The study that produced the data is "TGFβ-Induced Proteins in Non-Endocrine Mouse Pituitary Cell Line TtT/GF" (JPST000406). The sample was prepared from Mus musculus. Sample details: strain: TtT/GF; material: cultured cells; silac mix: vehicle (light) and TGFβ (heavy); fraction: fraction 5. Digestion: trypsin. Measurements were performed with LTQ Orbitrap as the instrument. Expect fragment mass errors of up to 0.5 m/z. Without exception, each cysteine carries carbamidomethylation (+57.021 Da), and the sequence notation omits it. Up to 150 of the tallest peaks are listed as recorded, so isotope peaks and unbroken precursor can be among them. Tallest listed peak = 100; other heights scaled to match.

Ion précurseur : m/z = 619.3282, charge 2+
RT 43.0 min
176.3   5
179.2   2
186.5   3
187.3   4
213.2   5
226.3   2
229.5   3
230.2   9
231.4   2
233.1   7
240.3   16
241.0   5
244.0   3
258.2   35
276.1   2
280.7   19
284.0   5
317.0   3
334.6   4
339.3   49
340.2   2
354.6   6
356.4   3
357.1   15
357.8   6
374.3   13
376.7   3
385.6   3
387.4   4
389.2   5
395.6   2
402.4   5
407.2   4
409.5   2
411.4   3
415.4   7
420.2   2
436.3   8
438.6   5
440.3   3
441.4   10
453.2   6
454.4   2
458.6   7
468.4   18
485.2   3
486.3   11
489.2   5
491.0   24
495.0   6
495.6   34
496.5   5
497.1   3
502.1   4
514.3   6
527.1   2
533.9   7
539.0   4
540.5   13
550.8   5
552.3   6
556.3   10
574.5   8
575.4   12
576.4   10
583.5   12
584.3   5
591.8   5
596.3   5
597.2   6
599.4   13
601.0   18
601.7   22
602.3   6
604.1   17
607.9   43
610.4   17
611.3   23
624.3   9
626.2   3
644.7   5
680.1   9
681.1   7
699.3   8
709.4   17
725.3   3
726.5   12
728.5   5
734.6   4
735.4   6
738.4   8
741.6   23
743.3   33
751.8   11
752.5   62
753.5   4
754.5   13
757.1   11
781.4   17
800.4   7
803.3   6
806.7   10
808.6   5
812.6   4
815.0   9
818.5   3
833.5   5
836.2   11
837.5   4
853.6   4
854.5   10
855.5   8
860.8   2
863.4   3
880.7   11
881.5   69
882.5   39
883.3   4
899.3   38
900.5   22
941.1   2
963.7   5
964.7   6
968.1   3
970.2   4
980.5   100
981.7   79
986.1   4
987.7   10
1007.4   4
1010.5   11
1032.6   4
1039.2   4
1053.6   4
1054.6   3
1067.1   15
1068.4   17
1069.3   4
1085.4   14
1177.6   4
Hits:
- AWVEQEGVSVK(+6) (confidence 99%)
PTMs: a heavy SILAC label on K11
Elemental formula: C49[13C]6H86N14O18
Calculated monoisotopic mass: 1236.6446 Da
Matched intensity: 45%
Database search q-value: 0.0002
Source protein: Annexin A8 (Anxa8, O35640)
Residues: 6-16
Protein's organism: Mus musculus
Measured neutral mass: 1236.642 Da
Residues whose order the peaks leave open: A1-W2, S9-K11
Marked peaks: a2 (230.2), b2 (258.2), y3 (339.3), b3 (357.1), y8++ (441.4), b4 (486.3), y9++ (491.0), y5 (495.6), y5 isotope (496.5), b5-H2O (596.3), prec-H2O++ (610.4), y6 (624.3), y7-NH3 (735.4), b6 (743.3), y7 (752.5), y7 isotope (753.5), b7 (800.4), y8-H2O (863.4), y8 (881.5), y8 isotope (882.5), b8 (899.3), b8 isotope (900.5), y9 (980.5), y9 isotope (981.7)